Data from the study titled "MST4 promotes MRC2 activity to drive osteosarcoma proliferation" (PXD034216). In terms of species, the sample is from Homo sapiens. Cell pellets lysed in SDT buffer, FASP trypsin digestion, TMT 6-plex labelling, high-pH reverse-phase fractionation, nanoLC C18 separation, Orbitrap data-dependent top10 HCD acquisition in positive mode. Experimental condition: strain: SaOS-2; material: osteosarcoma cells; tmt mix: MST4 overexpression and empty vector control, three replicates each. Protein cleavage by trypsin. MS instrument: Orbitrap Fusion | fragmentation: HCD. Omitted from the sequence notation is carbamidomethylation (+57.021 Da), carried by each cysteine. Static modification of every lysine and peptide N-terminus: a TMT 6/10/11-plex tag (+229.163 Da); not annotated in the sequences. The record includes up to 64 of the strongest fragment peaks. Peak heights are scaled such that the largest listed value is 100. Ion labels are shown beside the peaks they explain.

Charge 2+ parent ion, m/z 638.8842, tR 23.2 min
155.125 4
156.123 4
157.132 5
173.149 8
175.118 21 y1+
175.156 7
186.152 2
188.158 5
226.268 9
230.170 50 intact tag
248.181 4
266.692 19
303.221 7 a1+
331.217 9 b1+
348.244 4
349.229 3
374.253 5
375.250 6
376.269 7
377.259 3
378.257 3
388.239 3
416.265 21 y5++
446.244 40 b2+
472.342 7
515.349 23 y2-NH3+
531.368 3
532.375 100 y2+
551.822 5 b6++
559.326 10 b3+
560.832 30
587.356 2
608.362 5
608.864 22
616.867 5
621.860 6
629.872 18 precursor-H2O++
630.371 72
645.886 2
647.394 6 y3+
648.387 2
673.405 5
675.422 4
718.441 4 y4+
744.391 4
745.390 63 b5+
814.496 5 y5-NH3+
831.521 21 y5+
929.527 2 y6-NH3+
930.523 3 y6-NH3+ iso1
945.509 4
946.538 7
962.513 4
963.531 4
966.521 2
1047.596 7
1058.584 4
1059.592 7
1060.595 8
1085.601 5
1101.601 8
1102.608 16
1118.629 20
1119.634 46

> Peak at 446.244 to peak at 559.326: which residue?
Spacing 113.082 -> leucine or isoleucine (L/I), residue mass 113.084.

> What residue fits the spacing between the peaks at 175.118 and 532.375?
The gap equals 357.257 and corresponds to lysine (K) with a TMT 6/10/11-plex tag, which has a residue mass of 357.258.

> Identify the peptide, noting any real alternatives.
TDLADKR [0.99]

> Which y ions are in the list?
y1, y2, y3, y4 and y5.

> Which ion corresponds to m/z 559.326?
For m/z 559.326, the assignment is b3+: the first 3 residues (TDL), charge 1+.

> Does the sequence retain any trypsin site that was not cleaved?
It contains 1, located after K6.

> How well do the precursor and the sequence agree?
Calculated m/z 638.8849 implies an error of -1.1 ppm.